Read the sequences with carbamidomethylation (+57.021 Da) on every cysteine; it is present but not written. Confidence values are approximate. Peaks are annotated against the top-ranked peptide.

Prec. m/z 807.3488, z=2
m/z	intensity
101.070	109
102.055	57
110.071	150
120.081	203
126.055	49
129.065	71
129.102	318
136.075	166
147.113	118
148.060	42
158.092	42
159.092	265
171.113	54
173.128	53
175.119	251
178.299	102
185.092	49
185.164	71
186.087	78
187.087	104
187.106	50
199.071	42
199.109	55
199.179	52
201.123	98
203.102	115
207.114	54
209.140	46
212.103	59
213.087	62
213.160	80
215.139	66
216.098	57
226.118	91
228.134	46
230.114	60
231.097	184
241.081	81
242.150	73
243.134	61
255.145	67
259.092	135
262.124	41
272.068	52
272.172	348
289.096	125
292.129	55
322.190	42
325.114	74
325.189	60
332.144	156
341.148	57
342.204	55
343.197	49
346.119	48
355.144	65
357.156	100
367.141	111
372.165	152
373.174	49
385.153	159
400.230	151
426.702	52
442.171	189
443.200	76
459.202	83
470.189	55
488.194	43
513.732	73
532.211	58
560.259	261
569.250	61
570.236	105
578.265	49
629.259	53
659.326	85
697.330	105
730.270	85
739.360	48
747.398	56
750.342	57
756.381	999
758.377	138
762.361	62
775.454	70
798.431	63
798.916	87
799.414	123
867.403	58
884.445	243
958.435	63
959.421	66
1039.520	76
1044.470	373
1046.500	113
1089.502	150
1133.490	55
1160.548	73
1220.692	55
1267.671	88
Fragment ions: 175.119 [y1], 272.172 [y2], 400.230 [y3], 560.259 [y4], 659.326 [y5], 756.381 [y6], 884.445 [y7], 1044.470 [y8], 199.071 [b2], 385.153 [b3], 442.171 [b4], 570.236 [b5], 158.092 [y1-NH3], 255.145 [y2-NH3], 739.360 [y6-NH3], 367.141 [b3-H2O], 357.156 [a3], 325.189 [internal QPV], 346.119 [internal GQC], 372.165 [internal WGQ], 459.202 [internal SWGQ], 101.070 [Q immonium], 159.092 [W immonium]
Likeliest peptide: (-17.03)-QSWGQCQPVCQPR
Confidence: high, 99%
Alternatives: none
Modified residues: cyclisation to pyroglutamate on the N-terminus; Precursor mass error: -2.7 ppm; Explained intensity: 41%; Bonds covered: 11 of 12; Species: Homo sapiens; Precursor neutral mass: 1612.683 Da; Order not fixed by the main ion series: Q1-S2

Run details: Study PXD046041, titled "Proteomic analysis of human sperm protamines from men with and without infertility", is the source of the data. Sample species: Homo sapiens. The sample: material: sperm; extract: acid-extracted protamines, gel bands of protamine 1 and 2. The protein sample was treated with trypsin for digestion. Acquisition was done on Orbitrap Fusion Lumos.